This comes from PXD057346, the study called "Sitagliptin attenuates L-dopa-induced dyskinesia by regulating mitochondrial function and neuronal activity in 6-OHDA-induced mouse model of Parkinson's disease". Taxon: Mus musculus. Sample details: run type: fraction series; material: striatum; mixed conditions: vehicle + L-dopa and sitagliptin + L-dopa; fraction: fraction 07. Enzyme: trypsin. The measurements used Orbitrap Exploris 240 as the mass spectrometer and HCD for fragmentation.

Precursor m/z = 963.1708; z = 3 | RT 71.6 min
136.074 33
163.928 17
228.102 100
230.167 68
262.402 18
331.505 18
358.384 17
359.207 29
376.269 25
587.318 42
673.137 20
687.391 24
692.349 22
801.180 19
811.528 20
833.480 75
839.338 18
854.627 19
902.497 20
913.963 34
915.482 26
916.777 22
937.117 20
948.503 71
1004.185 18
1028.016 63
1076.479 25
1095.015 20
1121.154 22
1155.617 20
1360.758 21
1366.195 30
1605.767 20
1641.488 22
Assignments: {"y1": 376.27, "y6": 833.48, "y7": 948.50, "b1": 359.21, "b3": 587.32, "b6": 915.48, "b15 2+": 913.96, "b17 2+": 1028.02, "cleaved tag": 230.17}
Interpretation: [TMT6plex]-EIDTLNERLAGEGQAIDGAELSK[TMT6plex]
Confidence in the match: probable
Precursor mass error: -15.0 ppm
Protein: WD repeat-containing protein 37 (Wdr37, Q8CBE3)
Species: Mus musculus
Order not fixed by the main ion series: I2-D3, T4-N6, E7-A15, G18-S22